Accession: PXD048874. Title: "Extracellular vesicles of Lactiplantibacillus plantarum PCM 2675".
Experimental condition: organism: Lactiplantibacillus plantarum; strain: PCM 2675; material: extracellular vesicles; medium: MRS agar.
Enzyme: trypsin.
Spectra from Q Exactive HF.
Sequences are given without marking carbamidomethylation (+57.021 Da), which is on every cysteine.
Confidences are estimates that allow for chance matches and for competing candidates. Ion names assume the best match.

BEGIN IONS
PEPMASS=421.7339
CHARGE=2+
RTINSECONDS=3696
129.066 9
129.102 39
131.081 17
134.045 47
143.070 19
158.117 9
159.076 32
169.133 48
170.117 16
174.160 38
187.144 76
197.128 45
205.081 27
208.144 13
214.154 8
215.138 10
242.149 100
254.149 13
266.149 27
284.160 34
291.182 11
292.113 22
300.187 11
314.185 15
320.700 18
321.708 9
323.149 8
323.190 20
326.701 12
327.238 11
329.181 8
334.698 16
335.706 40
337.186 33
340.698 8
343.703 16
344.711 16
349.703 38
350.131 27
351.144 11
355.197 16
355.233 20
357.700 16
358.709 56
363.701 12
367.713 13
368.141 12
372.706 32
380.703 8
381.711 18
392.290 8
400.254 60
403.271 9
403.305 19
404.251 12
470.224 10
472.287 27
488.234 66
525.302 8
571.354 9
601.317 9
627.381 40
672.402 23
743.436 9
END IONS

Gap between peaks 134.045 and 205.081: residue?
A difference of 71.036 is observed; it matches alanine (A), residue mass 71.037.

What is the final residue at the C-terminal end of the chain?
Aspartate (D)

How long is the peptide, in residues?
9 amino acid residues.

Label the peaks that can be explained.
y1	134.045
y2	205.081
y3	292.113
y5	488.234
y6	601.317
b2	129.066
b3	242.149
b4	355.233
y5-H2O	470.224
a3	214.154
a4	327.238
internal-PVS-H2O	266.149
internal-PVS	284.160
internal-PVSA	355.197

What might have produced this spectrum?
* GAILPVSAD	98%

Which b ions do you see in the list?
b2, b3 and b4.

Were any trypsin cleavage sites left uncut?
No.

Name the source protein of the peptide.
Lipoprotein (D6U18_03500, A0ABD7ISI2, Lactiplantibacillus pentosus), residues 267 to 275 (shared; other genes: 5).